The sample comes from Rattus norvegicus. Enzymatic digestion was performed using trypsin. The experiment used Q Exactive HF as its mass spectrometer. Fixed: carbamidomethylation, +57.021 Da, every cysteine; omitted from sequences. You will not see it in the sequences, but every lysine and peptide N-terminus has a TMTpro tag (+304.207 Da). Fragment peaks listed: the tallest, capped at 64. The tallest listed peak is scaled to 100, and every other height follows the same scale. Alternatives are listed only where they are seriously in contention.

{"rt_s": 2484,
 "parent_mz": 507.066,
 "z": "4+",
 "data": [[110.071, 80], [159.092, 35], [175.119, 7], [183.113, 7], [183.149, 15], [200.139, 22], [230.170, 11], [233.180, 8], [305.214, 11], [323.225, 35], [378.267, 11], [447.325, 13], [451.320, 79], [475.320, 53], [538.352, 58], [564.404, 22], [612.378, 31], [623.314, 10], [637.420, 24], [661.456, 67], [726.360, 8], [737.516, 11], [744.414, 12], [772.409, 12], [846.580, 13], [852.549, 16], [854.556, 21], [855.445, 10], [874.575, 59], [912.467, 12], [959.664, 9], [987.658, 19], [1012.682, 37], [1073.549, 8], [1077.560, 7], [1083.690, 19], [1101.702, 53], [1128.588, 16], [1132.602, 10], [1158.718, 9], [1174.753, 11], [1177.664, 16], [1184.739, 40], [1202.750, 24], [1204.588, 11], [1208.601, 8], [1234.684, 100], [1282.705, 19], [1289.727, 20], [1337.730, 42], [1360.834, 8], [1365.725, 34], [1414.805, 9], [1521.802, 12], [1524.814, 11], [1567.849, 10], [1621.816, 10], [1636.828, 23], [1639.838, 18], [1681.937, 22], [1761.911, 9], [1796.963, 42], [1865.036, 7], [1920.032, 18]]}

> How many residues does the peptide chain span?
Length: 9 residues.

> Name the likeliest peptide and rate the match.
KHINTWVSK
Confidence in the match: near certain
Also possible: none found

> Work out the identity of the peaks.
110.071,imm H
159.092,imm W
305.214,whole tag
451.320,y1
538.352,y2
637.420,y3
737.516,b1
846.580,a2
874.575,b2
959.664,a3
987.658,b3
1083.690,b4-H2O
1101.702,b4
1174.753,a5
1184.739,b5-H2O
1202.750,b5

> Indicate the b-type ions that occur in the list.
b1, b2, b3, b4 and b5.